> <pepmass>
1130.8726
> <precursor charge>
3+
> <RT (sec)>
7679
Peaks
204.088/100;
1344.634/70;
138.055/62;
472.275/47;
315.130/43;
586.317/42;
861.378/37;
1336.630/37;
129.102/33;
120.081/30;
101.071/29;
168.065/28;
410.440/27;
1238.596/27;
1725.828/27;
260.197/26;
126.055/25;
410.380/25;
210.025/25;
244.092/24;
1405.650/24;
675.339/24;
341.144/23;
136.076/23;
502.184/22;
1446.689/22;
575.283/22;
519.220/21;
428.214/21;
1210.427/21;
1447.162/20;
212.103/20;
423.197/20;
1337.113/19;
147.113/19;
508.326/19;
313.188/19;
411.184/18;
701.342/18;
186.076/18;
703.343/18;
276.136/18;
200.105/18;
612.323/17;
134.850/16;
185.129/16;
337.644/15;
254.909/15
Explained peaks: 147.113 y1 | 260.197 y2 | 472.275 y4 | 586.317 y5 | 701.342 y6 | 861.378 y7 | 1238.596 y23++ | 1344.634 y25++ | 1446.689 y27++ | 185.129 b2 | 313.188 b3 | 428.214 b4 | 703.343 b7 | 129.102 y1-H2O | 411.184 b4-NH3 | 1336.630 b26-H2O++ | 1337.113 b26-NH3++ | 244.092 internal-DAG | 276.136 internal-AGF | 315.130 internal-AQD | 341.144 internal-PDGA | 423.197 internal-HDAV | 101.071 Q immonium | 120.081 F immonium
Plausible peptides:
1. LAQDAGFPDGAVNVIHGAHDAVNFIC[+57.0215]DNPDIK | 0.90
PTMs: carbamidomethylation on C26
Molecular formula: C148H224N42O48S
Calculated mass: 3389.6099 Da
Precursor error: -4.1 ppm
Share of listed intensity explained: 52%
Backbone bonds with an ion: 12 of 31
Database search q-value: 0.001
Measured neutral mass: 3389.596 Da
Order not shown by the fragments: L1-A2, G6-F7, P8-D9, G10-I25, P29-D30

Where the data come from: Taxonomy: Dreissena rostriformis bugensis. Sample conditions: material: digestive gland. The digest was prepared with trypsin. The instrument was Q Exactive HF-X.